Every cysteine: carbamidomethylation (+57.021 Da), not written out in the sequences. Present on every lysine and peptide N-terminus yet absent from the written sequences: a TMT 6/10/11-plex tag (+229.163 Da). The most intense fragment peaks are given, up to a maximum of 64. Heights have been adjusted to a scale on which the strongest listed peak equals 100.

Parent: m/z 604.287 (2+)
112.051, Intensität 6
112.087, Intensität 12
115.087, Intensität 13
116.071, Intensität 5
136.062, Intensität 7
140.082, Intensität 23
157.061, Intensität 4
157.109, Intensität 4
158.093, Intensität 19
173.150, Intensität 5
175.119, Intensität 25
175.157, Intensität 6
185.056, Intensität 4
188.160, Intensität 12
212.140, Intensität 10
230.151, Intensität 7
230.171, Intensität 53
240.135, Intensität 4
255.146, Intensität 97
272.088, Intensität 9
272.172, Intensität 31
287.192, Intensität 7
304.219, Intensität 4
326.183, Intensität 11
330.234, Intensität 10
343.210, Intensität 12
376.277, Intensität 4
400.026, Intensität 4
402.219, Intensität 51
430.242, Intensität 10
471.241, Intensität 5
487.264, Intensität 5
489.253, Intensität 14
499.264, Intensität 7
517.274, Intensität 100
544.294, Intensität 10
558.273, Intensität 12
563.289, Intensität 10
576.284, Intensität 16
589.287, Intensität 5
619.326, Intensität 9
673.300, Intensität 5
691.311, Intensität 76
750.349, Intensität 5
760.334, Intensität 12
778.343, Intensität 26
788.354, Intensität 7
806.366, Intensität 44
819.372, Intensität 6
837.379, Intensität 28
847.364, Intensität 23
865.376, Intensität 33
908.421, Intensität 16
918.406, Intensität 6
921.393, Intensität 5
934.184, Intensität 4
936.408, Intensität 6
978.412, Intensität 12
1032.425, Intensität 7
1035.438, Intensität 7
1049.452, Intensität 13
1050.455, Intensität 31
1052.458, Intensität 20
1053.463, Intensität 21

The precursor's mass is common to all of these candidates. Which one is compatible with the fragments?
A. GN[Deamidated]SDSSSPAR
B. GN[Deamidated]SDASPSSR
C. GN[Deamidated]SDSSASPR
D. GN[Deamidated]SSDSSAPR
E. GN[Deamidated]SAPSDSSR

Candidate D: GN[Deamidated]SSDSSAPR.

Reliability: probable, 90%
Annotation: 517.274 y5, 255.146 y2-NH3, 691.311 b5, 230.171 tag ion, 402.219 b2, 806.366 y8, 865.376 b7, 272.172 y2, 837.379 a7, 778.343 b6, 175.119 y1, 847.364 b7-H2O, 158.093 y1-NH3, 908.421 a8, 576.284 b4, 489.253 b3, 112.087 immonium R-NH3, 760.334 b6-H2O, 343.210 y3, 558.273 b4-H2O, 326.183 y3-NH3, 430.242 y4, 287.192 b1, 788.354 y8-H2O, 499.264 y5-H2O, 936.408 b8, 918.406 b8-H2O, 750.349 a6, 921.393 y9, 673.300 b5-H2O, 471.241 b3-H2O, 157.109 y1-H2O